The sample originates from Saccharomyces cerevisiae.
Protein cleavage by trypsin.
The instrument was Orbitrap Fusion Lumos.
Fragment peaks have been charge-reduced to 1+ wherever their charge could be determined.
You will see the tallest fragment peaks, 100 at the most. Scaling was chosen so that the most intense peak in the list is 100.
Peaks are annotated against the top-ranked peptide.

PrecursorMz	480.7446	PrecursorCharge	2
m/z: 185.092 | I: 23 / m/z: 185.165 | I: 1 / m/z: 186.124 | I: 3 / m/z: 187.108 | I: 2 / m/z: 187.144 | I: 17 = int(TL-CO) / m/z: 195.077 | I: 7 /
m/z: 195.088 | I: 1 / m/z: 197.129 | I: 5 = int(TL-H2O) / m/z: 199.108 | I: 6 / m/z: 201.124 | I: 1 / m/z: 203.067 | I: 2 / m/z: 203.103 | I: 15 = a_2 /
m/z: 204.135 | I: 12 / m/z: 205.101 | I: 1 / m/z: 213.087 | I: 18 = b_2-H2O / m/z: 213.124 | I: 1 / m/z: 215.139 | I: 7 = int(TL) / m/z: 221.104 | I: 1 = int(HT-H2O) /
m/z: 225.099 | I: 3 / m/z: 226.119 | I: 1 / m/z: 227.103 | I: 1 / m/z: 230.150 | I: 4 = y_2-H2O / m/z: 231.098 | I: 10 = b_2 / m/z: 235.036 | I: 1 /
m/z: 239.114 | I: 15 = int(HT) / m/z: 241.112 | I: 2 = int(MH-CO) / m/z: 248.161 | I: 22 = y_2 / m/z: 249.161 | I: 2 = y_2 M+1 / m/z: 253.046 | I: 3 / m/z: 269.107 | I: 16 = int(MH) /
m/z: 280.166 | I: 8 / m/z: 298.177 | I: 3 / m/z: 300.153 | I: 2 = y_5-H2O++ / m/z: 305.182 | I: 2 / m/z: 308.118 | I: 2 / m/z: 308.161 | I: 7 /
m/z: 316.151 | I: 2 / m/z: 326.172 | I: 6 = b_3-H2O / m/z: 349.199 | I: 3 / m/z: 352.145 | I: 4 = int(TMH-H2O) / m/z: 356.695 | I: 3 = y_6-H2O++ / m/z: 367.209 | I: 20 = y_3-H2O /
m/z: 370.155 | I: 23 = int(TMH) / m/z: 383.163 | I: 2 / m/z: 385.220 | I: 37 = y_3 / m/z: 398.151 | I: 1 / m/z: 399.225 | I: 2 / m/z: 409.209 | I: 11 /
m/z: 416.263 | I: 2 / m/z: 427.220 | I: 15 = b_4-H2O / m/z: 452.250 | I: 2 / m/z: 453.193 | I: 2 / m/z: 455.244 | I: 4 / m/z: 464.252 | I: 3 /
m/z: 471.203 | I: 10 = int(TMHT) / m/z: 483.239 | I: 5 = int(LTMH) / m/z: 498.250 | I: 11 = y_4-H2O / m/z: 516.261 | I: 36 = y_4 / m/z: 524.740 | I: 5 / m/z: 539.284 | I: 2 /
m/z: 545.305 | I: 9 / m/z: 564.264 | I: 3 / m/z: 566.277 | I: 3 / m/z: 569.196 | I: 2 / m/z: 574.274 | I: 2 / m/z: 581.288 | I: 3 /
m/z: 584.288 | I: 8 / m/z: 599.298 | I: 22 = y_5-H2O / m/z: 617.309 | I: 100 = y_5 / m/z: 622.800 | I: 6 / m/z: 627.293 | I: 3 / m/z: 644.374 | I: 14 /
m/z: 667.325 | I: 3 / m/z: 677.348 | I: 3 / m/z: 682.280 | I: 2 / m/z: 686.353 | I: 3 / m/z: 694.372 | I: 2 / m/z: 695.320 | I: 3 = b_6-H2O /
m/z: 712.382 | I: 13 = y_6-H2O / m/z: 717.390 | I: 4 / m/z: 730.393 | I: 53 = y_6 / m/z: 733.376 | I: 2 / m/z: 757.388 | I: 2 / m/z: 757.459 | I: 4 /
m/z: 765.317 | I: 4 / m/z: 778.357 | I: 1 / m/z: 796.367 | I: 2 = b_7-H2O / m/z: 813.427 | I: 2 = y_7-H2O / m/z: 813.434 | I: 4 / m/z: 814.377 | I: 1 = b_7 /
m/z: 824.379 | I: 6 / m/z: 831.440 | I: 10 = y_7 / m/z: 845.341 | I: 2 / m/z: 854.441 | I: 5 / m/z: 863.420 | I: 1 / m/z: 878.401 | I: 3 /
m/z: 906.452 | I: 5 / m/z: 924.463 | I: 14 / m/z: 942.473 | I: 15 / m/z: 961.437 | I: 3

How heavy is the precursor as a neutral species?
M = (m/z − 1.00728) × 2 = 959.475 Da.

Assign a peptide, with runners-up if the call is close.
ETLTMHTK
Assignment confidence: 0.99
Could also be: none close